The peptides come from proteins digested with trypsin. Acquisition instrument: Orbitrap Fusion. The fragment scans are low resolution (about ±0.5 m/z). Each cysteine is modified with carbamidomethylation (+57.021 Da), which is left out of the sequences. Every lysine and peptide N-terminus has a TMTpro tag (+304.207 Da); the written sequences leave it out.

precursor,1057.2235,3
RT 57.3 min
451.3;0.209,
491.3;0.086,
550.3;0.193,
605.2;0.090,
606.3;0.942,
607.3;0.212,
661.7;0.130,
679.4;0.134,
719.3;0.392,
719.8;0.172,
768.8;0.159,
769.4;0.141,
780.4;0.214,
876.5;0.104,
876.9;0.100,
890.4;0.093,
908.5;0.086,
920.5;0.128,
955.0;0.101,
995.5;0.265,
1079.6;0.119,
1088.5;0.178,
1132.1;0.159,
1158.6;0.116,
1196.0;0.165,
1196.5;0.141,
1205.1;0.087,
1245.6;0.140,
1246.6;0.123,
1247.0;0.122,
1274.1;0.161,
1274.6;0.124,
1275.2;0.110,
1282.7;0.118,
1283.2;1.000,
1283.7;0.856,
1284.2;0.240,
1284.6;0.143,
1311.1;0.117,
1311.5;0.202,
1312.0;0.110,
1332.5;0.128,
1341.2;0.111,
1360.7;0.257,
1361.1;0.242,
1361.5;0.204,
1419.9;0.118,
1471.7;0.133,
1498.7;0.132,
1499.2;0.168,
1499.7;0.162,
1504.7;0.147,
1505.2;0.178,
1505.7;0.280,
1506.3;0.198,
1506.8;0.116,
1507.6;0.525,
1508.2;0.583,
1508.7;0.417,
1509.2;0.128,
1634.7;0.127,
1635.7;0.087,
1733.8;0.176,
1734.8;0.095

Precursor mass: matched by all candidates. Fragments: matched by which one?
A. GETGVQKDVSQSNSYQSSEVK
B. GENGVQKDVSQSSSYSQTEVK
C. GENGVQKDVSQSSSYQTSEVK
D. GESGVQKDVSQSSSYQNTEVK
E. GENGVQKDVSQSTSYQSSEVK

Chosen: B (GENGVQKDVSQSSSYSQTEVK).

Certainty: probable
Marked peaks:
1283.2,y_18++
719.3,b_8++
995.5,y_6
1360.7,b_20++
780.4,y_4
451.3,y_1
550.3,y_2
1088.5,b_15++
1733.8,y_13
1196.0,b_17++ or y_16-H2O++
768.8,b_9++
1132.1,b_16++ or y_15-H2O++
1245.6,y_8
679.4,y_3
1332.5,y_9
1634.7,y_12
1246.6,y_8 isotope
1311.1,b_19++
1158.6,y_7
876.5,b_11++
1734.8,y_13 isotope
605.2,b_3
1635.7,y_12 isotope
1205.1,y_16++
491.3,b_2
908.5,y_5